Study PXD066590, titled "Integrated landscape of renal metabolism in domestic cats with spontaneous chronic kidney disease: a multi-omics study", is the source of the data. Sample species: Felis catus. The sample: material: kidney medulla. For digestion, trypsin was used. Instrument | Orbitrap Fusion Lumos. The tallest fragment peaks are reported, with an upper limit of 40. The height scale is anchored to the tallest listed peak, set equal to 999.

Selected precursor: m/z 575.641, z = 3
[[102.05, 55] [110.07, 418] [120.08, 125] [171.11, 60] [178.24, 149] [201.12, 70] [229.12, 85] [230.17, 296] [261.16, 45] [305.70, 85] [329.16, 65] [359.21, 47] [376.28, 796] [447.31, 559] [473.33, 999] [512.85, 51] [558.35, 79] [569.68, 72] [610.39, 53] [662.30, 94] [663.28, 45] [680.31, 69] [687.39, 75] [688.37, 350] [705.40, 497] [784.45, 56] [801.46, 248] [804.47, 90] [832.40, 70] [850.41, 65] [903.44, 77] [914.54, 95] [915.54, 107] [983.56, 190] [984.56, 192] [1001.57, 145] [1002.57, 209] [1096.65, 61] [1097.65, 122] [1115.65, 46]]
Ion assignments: y1+ +K[TMT6plex] 376.28; y2+ +A 447.31; y4+ +EE 705.40; y5+ +V 804.47; b6+ 680.31; b8+ +LG 850.41; y3-H2O+ 558.35; y4-H2O+ 687.39; y4-NH3+ 688.37; b6-H2O+ 662.30; b6-NH3+ 663.28; b8-H2O+ 832.40; b9-H2O+ 903.44; internal-LG 171.11; internal-VE-CO 201.12; internal-VE 229.12; internal-FL 261.16; Imm-E 102.05; Imm-F 120.08; cleaved tag 230.17
Match: QSVSMFLGAVEEAK[TMT6plex]
Chance of being right: 0.90
Close rivals: -
Modified residues: a TMT 6/10/11-plex tag on K14
Calculated monoisotopic mass: 1723.9018 Da
Matched intensity: 51%
Source protein: aldehyde dehydrogenase (NAD(+)) (ALDH7A1, A0ABI7ZYH5)
Residues: 451-464
Taxon: Felis catus
Observed mass: 1723.901 Da